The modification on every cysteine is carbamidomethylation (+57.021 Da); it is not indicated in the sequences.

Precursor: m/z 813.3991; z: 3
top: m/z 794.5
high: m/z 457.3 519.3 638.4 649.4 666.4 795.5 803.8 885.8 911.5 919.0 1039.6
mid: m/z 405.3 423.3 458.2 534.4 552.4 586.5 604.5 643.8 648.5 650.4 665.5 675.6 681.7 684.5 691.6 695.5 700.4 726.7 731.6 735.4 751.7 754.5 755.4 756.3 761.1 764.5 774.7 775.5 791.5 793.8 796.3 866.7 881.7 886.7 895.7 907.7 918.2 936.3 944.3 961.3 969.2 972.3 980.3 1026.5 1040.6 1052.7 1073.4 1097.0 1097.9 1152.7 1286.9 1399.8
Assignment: SSASYEEAVKYALQVYPEEFK 0.99
Chemical formula: C112H164N24O37 | Calculated monoisotopic mass: 2437.1689 Da | Mass error: +2.7 ppm | Intensity explained: 35% | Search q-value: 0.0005 | Protein: Uncharacterized lipoprotein YcdA (ycdA, O34538) | Organism: Bacillus subtilis | Neutral mass: 2437.175 Da | Specificity: one end was not made by the enzyme | Residues whose order the peaks leave open: S1-A3, S4-Y5, A8-K10, Y11-A12, V15-Y16, F20-K21
Labelled peaks:
mz,ion
405.3,y_3-H2O
423.3,y_3
534.4,y_4-H2O
552.4,y_4
643.8,b_12²⁺
649.4,y_5
650.4,y_5 13C
691.6,b_13-H2O²⁺
700.4,b_13²⁺
754.5,b_7
755.4,b_14-H2O²⁺ or y_19³⁺
764.5,b_14²⁺
895.7,b_16²⁺
907.7,y_15²⁺
911.5,y_7
944.3,b_17²⁺
972.3,y_16²⁺
1039.6,y_8
1040.6,y_8 13C
1052.7,b_10
1073.4,b_19²⁺
1097.0,y_18²⁺
1152.7,y_9
1399.8,b_13

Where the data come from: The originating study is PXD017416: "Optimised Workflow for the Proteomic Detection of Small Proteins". The sample material stems from Bacillus subtilis subsp. subtilis str. 168. The sample: strain: 168 trp+; material: cells (intracellular proteins); extract: Arg-C digest; method: LTQ Orbitrap Elite, CID. Fragment ions were generated by CID. Expect fragment mass errors of up to 0.5 m/z.